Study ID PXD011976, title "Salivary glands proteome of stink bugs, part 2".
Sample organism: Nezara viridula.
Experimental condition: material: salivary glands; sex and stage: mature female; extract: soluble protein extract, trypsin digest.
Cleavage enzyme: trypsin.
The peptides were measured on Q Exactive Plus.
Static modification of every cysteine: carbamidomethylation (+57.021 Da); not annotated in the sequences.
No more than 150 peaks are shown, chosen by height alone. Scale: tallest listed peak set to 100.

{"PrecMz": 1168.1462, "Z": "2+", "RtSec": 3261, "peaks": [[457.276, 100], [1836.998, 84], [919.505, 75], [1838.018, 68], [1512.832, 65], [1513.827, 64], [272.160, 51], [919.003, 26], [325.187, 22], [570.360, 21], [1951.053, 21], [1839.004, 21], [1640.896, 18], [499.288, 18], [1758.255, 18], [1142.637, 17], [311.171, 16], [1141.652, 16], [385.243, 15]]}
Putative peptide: SALLNPVQGNTVTLLDELPNVK
Posterior probability: 90%
Error: -0.7 ppm; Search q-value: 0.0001; Protein match: Glutaredoxin domain-containing protein (NEZAVI_LOCUS5183, A0A9P0EIA2); Residues: 76-97; Protein's organism: Nezara viridula; Order not shown by the fragments: S1-L3, P6-V7, G9-V12, T13-E17, P19-K22
Fragment annotation: 457.276 [y4], 570.360 [y5], 1141.652 [y10], 1512.832 [y14], 1640.896 [y15], 1836.998 [y17], 919.003 [y17(2+)], 1951.053 [y18], 272.160 [b3], 385.243 [b4], 499.288 [b5], 311.171 [int(NPV)], 325.187 [int(LNP)], 1513.827 [y14 13C]